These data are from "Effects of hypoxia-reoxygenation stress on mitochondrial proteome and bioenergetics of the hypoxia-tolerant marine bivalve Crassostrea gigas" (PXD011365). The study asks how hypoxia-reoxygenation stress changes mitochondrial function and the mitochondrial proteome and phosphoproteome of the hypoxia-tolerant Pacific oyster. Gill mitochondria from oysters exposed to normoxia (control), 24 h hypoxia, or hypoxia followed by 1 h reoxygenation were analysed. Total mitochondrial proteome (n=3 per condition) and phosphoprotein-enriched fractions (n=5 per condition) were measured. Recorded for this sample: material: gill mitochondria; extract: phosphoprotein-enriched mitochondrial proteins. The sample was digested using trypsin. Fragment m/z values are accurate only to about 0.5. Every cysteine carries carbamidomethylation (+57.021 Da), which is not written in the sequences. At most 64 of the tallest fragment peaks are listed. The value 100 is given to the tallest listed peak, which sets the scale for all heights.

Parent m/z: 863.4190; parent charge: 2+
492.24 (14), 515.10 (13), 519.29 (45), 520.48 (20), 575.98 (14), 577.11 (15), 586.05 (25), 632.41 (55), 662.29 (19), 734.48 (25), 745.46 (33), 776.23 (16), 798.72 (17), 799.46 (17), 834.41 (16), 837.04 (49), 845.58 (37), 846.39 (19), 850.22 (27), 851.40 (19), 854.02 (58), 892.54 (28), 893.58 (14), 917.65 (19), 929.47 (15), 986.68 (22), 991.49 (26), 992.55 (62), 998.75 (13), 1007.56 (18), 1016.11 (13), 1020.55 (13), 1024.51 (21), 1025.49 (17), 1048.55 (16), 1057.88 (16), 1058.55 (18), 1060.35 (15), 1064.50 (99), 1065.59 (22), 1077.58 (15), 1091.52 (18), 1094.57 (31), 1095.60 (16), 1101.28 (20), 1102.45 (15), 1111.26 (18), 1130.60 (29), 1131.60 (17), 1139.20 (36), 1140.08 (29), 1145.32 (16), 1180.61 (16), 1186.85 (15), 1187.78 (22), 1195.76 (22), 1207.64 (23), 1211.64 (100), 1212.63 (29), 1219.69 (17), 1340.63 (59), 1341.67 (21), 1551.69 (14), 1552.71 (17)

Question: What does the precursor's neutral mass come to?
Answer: By the relation M = (m/z − 1.00728) × 2, M is 1724.823 Da.

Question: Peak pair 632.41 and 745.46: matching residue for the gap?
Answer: The gap comes to 113.05. The residue that fits is leucine or isoleucine (L/I), residue mass 113.08.

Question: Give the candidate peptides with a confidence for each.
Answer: DGNVEFGDFILCAIR
Reliability: almost certain

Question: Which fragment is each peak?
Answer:
ion	m/z
y4	519.29
y5	632.41
y6	745.46
y7	892.54
y8	1007.56
y9	1064.50
y10	1211.64
y11	1340.63
b5	515.10
b6	662.29
b8	834.41
b10	1094.57
b11	1207.64
b14	1551.69
prec-H2O++	854.02
y4 13C	520.48
y7 13C	893.58
y9 13C	1065.59
b10 13C	1095.60
y10 13C	1212.63
y11 13C	1341.67

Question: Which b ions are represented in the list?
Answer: b5, b6, b8, b10, b11 and b14.

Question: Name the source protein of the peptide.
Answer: Calpain-A (CGI_10026186, K1Q056), residues 968 to 982.